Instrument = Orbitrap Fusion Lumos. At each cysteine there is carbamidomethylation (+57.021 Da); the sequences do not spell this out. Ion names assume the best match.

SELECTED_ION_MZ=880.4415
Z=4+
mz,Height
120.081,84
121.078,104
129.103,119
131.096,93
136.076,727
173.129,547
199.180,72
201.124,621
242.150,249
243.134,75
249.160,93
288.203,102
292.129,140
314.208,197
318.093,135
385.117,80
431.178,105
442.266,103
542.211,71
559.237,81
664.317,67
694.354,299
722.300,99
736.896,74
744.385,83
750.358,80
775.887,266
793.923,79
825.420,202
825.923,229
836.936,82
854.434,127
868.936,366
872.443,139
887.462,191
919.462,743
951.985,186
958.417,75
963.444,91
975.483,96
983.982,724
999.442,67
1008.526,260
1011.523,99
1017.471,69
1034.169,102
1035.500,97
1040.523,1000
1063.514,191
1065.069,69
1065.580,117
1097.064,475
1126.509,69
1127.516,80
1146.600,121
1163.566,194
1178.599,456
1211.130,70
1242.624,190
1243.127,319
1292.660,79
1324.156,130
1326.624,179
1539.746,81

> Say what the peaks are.
288.203,y2 +LR
694.354,y11++
775.887,y12++ +Y
825.420,y13++ +V
868.936,y14++ +S
919.462,y15++ +T
983.982,y16++ +E
1040.523,y17++ +L
1097.064,y18++ +I
1178.599,y19++ +Y
1242.624,y20++ +Q
1324.156,y21++ +Y
201.124,b2 +SL
314.208,b3 +L
442.266,b4 +Q
872.443,b8
1035.500,b9 +Y
1163.566,b10 +Q
1326.624,b11 +Y
836.936,y14-CH4SO++
887.462,y15-CH4SO++
951.985,y16-CH4SO++
1008.526,y17-CH4SO++
1065.069,y18-CH4SO++
1146.600,y19-CH4SO++
854.434,b8-H2O
173.129,a2
242.150,int(LQ)
243.134,int(LE)
292.129,int(YQ)
318.093,int(SDD)
431.178,int(SDDL)
136.076,immonium Y
825.923,y13++ isotope
1065.580,y18-CH4SO++ isotope
1243.127,y20++ isotope

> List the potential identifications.
SLLQSDDLYQYILETSVYPREPESM[+15.9949]KELR, probability 99%